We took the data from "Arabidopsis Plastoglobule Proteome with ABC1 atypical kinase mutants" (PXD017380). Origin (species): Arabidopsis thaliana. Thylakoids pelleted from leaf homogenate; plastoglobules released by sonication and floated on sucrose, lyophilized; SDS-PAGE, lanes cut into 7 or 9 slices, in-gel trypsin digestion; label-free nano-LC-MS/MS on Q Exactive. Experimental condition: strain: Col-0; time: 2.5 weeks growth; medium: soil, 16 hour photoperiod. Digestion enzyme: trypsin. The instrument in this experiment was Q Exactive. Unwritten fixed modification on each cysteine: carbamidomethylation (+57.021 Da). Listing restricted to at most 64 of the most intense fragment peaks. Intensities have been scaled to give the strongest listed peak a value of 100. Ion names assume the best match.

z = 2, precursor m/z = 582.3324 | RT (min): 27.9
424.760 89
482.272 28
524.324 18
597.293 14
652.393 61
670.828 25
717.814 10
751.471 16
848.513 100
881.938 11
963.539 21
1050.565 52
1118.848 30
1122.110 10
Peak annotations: 524.324 is y4, 652.393 is y5 +Q, 751.471 is y6 +V, 848.513 is y7 +P, 424.760 is y7++, 963.539 is y8 +D, 482.272 is y8++, 1050.565 is y9 +S
Match: ISDPVQVLHR, 99%
Molecular formula: C51H86N16O15
Share of listed intensity explained: 79%
Bonds covered: 6 of 9
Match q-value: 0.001
Order taken from the database: V7-R10